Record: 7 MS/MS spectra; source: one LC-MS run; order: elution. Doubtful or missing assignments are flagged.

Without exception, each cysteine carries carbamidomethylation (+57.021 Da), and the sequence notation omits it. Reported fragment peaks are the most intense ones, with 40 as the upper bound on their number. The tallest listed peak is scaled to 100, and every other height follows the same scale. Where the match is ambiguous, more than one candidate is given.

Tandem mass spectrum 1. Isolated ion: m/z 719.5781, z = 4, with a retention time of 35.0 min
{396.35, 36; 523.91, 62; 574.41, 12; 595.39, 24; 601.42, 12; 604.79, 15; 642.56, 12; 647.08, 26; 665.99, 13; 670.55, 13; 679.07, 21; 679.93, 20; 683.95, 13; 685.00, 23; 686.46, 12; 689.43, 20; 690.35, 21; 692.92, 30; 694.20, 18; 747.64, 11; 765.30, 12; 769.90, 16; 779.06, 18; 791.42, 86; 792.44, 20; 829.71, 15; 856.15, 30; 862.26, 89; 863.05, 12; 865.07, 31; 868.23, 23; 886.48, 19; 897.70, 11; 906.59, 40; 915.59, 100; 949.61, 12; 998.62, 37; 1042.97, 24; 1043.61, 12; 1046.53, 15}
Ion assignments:
y6	595.39
y7 +V	694.20
y8 +P	791.42
y8^2	396.35
y9 +A	862.26
y10 +S	949.61
y11 +P	1046.53
y11^2	523.91
y12^2 +T	574.41
b6	601.42
b15^2	765.30
b17^2 +GA	829.71
b18^2 +A	865.07
b19^2 +T	915.59
b22^2 +PSA	1042.97
b18-H2O^2	856.15
b19-H2O^2	906.59
b21-H2O^2	998.62
y19^2 or y27^3	868.23
y8 13C	792.44
Plausible peptides:
1. GSEPETPSEKVEGSN[Deamidated]GAATPSAPVCGSGSK (leaning)

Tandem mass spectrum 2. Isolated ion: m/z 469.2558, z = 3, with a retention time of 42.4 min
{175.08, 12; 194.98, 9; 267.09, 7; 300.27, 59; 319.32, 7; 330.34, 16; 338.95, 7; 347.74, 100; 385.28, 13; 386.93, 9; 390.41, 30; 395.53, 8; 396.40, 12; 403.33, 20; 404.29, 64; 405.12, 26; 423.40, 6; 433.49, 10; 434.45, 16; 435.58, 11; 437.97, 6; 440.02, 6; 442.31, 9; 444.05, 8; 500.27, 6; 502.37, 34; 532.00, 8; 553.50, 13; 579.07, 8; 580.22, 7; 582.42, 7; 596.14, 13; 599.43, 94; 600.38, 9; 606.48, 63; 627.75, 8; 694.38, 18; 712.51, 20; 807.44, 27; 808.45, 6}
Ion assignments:
y1 +R	175.08
y3 +T[Formyl]V	403.33
y4 +V	502.37
y5 +P	599.43
y5^2	300.27
y6 +L	712.51
y10^2	606.48
b6	694.38
b6^2	347.74
b7 +L	807.44
b7^2	404.29
y3-H2O	385.28
y5-NH3	582.42
b6-H2O^2	338.95
y5 13C	600.38
b7 13C	808.45
Plausible peptides:
1. GHDRLDLPVT[Formyl]VR (fairly confident)
PTMs: formylation on T10

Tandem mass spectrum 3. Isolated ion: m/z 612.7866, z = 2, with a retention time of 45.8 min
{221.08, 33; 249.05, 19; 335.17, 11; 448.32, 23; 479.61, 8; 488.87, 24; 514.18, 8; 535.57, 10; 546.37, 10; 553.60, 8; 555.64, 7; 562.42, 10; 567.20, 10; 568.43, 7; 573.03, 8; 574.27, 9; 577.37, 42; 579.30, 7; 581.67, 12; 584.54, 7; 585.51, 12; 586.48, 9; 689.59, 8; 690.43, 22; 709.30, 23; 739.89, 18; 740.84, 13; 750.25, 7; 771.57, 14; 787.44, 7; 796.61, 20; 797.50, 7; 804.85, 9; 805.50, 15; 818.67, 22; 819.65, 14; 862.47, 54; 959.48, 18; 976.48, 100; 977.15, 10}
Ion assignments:
y2 +CR	335.17
y3 +L	448.32
y4 +E	577.37
y5 +I	690.43
y6 +S[Formyl]	805.50
y7 +G	862.47
y8 +N	976.48
y8^2	488.87
y9^2 +F	562.42
b2 +TF	249.05
y6-H2O	787.44
y8-NH3	959.48
a2	221.08
Plausible peptides:
1. TFNGS[Formyl]IELCR (fairly confident)
PTMs: formylation on S5

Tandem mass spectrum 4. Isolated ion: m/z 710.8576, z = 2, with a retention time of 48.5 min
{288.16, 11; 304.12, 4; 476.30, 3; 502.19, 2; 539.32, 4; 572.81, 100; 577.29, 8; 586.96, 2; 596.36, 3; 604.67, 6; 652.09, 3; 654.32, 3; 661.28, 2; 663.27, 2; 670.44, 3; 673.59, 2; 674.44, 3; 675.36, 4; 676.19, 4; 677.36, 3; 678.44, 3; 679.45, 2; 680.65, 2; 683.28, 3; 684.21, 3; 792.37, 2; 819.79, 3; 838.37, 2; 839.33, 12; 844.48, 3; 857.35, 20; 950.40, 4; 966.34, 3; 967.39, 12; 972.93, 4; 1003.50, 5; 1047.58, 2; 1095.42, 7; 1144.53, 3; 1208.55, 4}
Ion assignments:
y2 +ER	304.12
y4 +GD	476.30
y5 +T	577.29
y7 +FN[Deamidated]	839.33
y8 +Q	967.39
y9 +Q	1095.42
y10 +L	1208.55
y11^2 +L	661.28
b7	844.48
y8-NH3	950.40
Plausible peptides:
1. VLLQQFN[Deamidated]TGDER (fairly confident)
PTMs: deamidation on N7

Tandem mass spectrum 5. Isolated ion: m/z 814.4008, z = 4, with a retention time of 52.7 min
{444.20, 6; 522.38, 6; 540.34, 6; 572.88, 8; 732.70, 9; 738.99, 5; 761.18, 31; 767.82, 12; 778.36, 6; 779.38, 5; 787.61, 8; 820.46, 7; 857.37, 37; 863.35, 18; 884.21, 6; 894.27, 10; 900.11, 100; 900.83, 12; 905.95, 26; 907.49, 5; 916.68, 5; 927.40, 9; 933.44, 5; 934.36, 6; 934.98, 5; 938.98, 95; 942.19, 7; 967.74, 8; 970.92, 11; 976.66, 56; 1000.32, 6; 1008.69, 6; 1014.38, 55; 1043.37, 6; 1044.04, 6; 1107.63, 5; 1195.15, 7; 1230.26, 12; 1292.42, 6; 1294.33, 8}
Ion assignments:
y4	444.20
y10^2	572.88
y15^2	884.21
y18^2 +SMT	1043.37
y19^2 +Q	1107.63
y20^3 +S	767.82
y22^2 +AS	1230.26
y23^2 +Q	1294.33
y23^3	863.35
y24^3 +Q	905.95
y25^3 +V	938.98
y26^3 +L	976.66
y27^3 +L	1014.38
b5	540.34
b5-H2O	522.38
b24-H2O^3	894.27
b24^3 or y24-H2O^3	900.11
Plausible peptides:
1. TLLLVQQASSQSMTYSEKDEKENSLPN[Deamidated]GR (fairly confident)
PTMs: deamidation on N27

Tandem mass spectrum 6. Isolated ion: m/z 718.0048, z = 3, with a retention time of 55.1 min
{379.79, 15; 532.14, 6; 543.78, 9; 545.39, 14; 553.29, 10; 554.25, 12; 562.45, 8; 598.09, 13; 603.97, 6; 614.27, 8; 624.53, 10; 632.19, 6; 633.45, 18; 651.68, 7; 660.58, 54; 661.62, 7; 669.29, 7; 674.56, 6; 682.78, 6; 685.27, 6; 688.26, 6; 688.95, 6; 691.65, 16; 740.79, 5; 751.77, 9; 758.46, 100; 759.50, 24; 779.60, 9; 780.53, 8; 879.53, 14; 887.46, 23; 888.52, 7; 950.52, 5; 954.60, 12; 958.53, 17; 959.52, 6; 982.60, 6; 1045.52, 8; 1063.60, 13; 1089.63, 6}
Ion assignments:
y5	562.45
y7 +PV	758.46
y7^2	379.79
y8 +E	887.46
y9 +A	958.53
y10 +M	1089.63
y15^2	751.77
y20^2	982.60
b10	879.53
b11 +A	950.52
b12 +L	1063.60
b13^2 +M	598.09
b14^2 +A	633.45
b14-H2O^2	624.53
b15-H2O^2	688.95
y10^2 or y5-NH3	545.39
y7 13C	759.50
y8 13C	888.52
y9 13C	959.52
Plausible peptides:
1. STGSMSVASAALMAEPVQN[Deamidated]GSR (leaning)
2. STGSMSVASAALMAEPVQ[Deamidated]NGSR (doubtful)
Species: Mus musculus

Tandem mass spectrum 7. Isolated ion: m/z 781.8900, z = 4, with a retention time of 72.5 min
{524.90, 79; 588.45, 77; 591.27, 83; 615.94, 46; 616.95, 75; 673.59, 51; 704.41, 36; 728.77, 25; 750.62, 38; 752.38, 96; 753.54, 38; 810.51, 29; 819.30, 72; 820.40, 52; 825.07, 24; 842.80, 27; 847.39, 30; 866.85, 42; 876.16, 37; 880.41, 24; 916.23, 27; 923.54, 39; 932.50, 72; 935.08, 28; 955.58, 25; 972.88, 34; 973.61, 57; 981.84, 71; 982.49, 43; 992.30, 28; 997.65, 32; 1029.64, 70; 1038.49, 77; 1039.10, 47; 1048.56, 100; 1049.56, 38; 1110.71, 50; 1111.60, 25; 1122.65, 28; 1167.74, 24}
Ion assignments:
y6	752.38
y7 +Q	880.41
y9 +PA	1048.56
y16^2	923.54
b17^2	876.16
b18^2 +I	932.50
b19^2 +V	981.84
b20^2 +L	1038.49
b22^2 +PA	1122.65
y6 13C	753.54
y9 13C	1049.56
Plausible peptides:
1. GTGMIGYFGHSLGQDQTIVLPAQGMIEFR at M+1 (fairly confident)
PTMs: none | Species: Mus musculus

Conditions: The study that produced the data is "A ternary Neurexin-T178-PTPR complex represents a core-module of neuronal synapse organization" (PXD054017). The study's record names Mus musculus and Rattus norvegicus. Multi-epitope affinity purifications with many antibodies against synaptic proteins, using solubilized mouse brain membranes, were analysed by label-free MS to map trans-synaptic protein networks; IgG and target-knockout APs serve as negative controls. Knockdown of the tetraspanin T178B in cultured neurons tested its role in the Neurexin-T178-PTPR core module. Experimental condition: material: brain membrane fraction; genotype: NRX3 knockout; treatment: affinity purification with anti-NRX3; method: Orbitrap Elite, CID top10. Protease for the digest: trypsin. MS2 fragmentation method: CID. Low-resolution MS/MS; allow 0.5 m/z on fragment masses.